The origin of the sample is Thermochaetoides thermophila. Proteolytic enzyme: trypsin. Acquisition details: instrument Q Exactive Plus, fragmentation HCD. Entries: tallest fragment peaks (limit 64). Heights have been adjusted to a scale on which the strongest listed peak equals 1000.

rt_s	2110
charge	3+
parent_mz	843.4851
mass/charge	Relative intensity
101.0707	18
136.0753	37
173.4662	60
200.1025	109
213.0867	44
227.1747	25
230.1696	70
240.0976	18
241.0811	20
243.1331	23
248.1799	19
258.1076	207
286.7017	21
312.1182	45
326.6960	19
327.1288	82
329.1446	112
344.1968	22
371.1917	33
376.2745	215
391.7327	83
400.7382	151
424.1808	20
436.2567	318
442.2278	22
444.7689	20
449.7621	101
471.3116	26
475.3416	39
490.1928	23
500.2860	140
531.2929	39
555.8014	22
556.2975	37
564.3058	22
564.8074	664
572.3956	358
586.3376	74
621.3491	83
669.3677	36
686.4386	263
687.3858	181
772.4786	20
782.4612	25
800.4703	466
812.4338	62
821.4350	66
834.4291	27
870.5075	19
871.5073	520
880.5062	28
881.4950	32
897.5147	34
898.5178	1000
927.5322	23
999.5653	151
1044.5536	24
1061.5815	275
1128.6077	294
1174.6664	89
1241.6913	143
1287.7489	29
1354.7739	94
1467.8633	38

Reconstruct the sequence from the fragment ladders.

The precursor's neutral mass is 2527.433 Da, given m/z 843.4851 and charge 3+.

In the y series, reading runs from the C-terminus and begins at water plus a proton (19.018):
y1 376.2745: +357.2567 = K(+229.16)
y2 475.3416: +99.0671 = V
y3 572.3956: +97.0540 = P
y4 686.4386: +114.0430 = N
y6 898.5178: +212.0792 = perhaps D + P (order unknown)
y7 1061.5815: +163.0637 = Y
y8 1174.6664: +113.0849 = L/I
y9 1287.7489: +113.0825 = L/I
MH+ exceeds the last y ion by 1240.69, corresponding to an unread stretch

With a proton (1.007) as the starting point, the b ladder from the N-terminus reads:
b? 471.3116: +470.3043 = perhaps L/I + Q, after taking off the terminal +229.16 (order unknown)
b? 586.3376: +115.0260 = D
b? 687.3858: +101.0482 = T
b? 800.4703: +113.0845 = L/I
b? 871.5073: +71.0370 = A
b? 999.5653: +128.0580 = Q
b? 1128.6077: +129.0424 = E
b? 1241.6913: +113.0836 = L/I
b? 1354.7739: +113.0826 = L/I
b? 1467.8633: +113.0894 = L/I

These steps get as far as <470.3043>DTLAQELLLY<212.0792>NPVK(tmt), leaving the gaps open. L = Leu or Ile.

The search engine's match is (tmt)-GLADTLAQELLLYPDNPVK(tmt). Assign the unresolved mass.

(tmt)-GLA accounts for the 470.3043 gap (calc. 470.306).
PD accounts for the 212.0792 gap (calc. 212.080).
The whole peptide comes to 2527.430 Da, against 2527.433 measured.

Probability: 0.99
Peak annotations:
* 898.5178 = y6+
* 871.5073 = b7+
* 800.4703 = b6+
* 572.3956 = y3+
* 1128.6077 = b9+
* 1061.5815 = y7+
* 686.4386 = y4+
* 376.2745 = y1+
* 258.1076 = internal QE
* 687.3858 = b5+
* 999.5653 = b8+
* 1241.6913 = b10+
* 329.1446 = internal AQE
* 200.1025 = internal AQ
* 449.7621 = y6++
* 1354.7739 = b11+
* 1174.6664 = y8+
* 327.1288 = internal PDN
* 586.3376 = b4+
* 230.1696 = tag ion
* 213.0867 = internal PD
* 531.2929 = y7++
* 475.3416 = y2+
* 1467.8633 = b12+
* 136.0753 = imm. Y
* 371.1917 = internal QEL
* 881.4950 = y6-NH3+
* 1287.7489 = y9+
* 880.5062 = y6-H2O+
* 471.3116 = b3+
* 782.4612 = b6-H2O+
* 227.1747 = internal LL
* 1044.5536 = y7-NH3+
* 490.1928 = internal YPDN
* 243.1331 = internal EL
* 442.2278 = internal LAQE
* 286.7017 = y3++
* 772.4786 = a6+
* 424.1808 = internal PDNP
* 240.0976 = internal QE-H2O
* 101.0707 = imm. Q